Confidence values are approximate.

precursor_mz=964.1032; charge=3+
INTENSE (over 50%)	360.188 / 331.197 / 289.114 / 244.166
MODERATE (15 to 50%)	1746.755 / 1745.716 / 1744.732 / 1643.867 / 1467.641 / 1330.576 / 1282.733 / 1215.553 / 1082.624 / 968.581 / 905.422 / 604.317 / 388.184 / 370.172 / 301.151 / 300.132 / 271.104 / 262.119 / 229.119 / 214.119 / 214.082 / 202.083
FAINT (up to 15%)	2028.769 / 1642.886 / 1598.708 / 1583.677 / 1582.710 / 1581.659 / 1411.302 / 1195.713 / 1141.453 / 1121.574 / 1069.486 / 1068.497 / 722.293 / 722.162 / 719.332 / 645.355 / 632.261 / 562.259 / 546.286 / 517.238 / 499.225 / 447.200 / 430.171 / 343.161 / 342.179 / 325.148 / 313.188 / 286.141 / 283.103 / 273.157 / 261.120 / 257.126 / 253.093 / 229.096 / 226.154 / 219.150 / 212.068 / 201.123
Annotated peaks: [(244.17, "y2+ +PK"), (331.20, "y3+ +S"), (604.32, "y5+ +C[Carbamidomethyl]L"), (719.33, "y6+ +D"), (1068.50, "y8+ +YW"), (1215.55, "y9+ +F"), (1330.58, "y10+ +D"), (1467.64, "y11+ +H"), (1581.66, "y12+ +N"), (1744.73, "y13+ +Y"), (289.11, "b4+"), (388.18, "b5+ +V"), (905.42, "b10+"), (226.15, "y2-H2O+"), (313.19, "y3-H2O+"), (214.08, "b3-H2O+"), (271.10, "b4-H2O+"), (370.17, "b5-H2O+"), (517.24, "b6-H2O+"), (632.26, "b7-NH3+"), (261.12, "a4+"), (360.19, "a5+"), (201.12, "LS internal"), (202.08, "SGG internal"), (214.12, "GGV internal"), (229.10, "NN internal"), (253.09, "HD internal"), (257.13, "NAA internal"), (262.12, "FN internal"), (300.13, "NNA internal"), (301.15, "SGGV internal"), (447.20, "FNNA internal"), (1069.49, "y8+ iso1"), (1745.72, "y13+ iso1")]
Sequence: SSGGVFNNAAQIYNHDFYWDC[Carbamidomethyl]LSPK
Probability: 0.99
Mods: carbamidomethylation on C21; Mass error: +2.1 ppm; Cleavages seen: 13 of 24; Protein match: Superoxide dismutase [Fe] (sodB, P43312); Protein positions: 59-83; Order taken from the database: S1-G4, F6-A10, Q11-I12, Y18-W19, C21-L22, P24-K25

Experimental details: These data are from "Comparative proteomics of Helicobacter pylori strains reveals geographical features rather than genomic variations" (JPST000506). Experimental condition: organism: Helicobacter pylori. The digestion used trypsin.